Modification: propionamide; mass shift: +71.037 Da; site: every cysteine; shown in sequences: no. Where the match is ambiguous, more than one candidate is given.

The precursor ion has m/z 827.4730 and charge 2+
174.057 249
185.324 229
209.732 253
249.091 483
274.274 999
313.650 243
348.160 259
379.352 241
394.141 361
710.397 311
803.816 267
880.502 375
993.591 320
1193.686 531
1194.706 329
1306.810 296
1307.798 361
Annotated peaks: 249.091 b(2), 348.160 b(3), 710.397 y(6), 880.502 y(8), 993.591 y(9), 1193.686 y(11), 1306.810 y(12)
Top candidate: M[Oxidation]TVLSLLGLGLAFFR
How sure: 90%
Other candidates: n/a
Precursor mass error: -0.6 ppm
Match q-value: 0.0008
Stretches of unproven order: M1-T2, S5-L6, G8-L9, G10-R15

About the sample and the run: Cleaved with trypsin. Data were collected with HCD fragmentation on Orbitrap Exploris 240.